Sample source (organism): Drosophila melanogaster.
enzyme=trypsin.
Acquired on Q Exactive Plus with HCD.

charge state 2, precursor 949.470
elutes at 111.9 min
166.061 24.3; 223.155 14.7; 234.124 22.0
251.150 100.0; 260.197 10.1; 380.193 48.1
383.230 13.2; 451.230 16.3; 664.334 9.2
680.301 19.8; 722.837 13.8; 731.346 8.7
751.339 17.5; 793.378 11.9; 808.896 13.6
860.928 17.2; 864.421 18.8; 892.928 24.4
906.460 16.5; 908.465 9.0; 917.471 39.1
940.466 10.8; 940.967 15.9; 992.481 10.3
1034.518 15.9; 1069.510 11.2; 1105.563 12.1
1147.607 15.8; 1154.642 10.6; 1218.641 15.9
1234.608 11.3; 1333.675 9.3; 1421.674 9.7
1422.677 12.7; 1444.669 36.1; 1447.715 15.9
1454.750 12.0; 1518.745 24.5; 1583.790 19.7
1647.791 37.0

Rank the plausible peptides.
LHEANDALQLEM[Oxidation]EQLK
Assignment confidence: 0.99

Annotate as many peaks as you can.
260.197 y2, 664.334 y5, 793.378 y6, 906.460 y7, 1034.518 y8, 1147.607 y9, 1218.641 y10, 1333.675 y11, 1447.715 y12, 1518.745 y13, 1647.791 y14, 892.928 y15++, 251.150 b2, 380.193 b3, 451.230 b4, 680.301 b6, 751.339 b7, 864.421 b8, 992.481 b9, 1105.563 b10, 1234.608 b11, 1154.642 y10-CH4SO, 1454.750 y13-CH4SO, 1583.790 y14-CH4SO, 860.928 y15-CH4SO++, 223.155 a2, 917.471 p-CH4SO++, 940.466 p-H2O++, 940.967 p-H2O++ M+1